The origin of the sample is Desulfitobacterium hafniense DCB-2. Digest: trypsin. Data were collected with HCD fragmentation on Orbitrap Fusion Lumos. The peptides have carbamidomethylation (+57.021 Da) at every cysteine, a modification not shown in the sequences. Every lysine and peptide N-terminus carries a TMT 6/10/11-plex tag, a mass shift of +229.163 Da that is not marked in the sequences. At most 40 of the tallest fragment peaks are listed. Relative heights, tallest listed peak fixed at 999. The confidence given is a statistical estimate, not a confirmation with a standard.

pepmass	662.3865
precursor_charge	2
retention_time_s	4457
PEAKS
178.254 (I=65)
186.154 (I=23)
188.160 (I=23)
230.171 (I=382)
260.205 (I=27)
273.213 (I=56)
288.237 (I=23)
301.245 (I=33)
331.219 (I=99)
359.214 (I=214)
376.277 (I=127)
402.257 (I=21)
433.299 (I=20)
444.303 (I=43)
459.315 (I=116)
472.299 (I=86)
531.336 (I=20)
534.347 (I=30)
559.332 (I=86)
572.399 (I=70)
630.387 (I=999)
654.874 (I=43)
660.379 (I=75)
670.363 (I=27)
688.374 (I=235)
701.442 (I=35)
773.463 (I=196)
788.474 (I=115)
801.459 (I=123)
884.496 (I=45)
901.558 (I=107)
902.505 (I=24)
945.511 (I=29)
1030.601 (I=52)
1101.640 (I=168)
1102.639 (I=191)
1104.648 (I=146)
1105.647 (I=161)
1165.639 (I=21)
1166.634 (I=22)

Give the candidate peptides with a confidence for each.
ELSEIM[+15.9949]K (prob. 99%)

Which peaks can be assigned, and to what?
cleaved tag (230.17) | a1 (331.22) | b1 (359.21) | y1 (376.28) | a2 (444.30) | y2-CH4SO (459.32) | b2 (472.30) | a3 (531.34) | b3 (559.33) | y3-CH4SO (572.40) | p-CH4SO 2+ (630.39) | a4 (660.38) | b4-H2O (670.36) | b4 (688.37) | y4-CH4SO (701.44) | a5 (773.46) | y5-CH4SO (788.47) | b5 (801.46) | b6-CH4SO (884.50) | y6-CH4SO (901.56)

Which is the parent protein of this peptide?
Type I restriction enzyme endonuclease subunit (Dhaf_3955, B8FSI0), residues 636 to 642.

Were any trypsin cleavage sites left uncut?
No missed sites.

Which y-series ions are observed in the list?
y1.

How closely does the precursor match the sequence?
Since the calculated m/z is 662.3833, the error works out to +4.8 ppm.